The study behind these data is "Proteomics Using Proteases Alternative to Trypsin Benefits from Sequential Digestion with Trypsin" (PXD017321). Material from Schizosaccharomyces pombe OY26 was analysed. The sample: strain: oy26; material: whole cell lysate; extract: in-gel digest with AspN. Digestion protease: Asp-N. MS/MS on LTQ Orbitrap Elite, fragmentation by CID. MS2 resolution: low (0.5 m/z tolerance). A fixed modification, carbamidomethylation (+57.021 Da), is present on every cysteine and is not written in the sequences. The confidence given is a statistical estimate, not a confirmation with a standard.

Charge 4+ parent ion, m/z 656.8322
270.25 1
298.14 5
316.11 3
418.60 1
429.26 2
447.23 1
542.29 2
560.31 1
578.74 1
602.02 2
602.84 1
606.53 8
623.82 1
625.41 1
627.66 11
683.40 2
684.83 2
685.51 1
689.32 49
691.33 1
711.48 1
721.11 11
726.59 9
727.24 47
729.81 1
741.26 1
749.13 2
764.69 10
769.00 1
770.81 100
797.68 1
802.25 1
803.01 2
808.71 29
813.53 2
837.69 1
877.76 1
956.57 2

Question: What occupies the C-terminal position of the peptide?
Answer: A = alanine.

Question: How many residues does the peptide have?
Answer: 23 residues long.

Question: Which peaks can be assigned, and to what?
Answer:
m/z 770.81: y20(3+)
m/z 689.32: y18(3+)
m/z 721.11: y19-H2O(3+) or y19-NH3(3+)
m/z 627.66: y11(2+)
m/z 764.69: y20-H2O(3+)
m/z 298.14: b3-H2O
m/z 316.11: b3
m/z 684.83: y12(2+)
m/z 749.13: y13(2+)
m/z 542.29: b5-H2O

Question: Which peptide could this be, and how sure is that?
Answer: DSIMLTPLKEQDPTVAEIMRHEA [99%]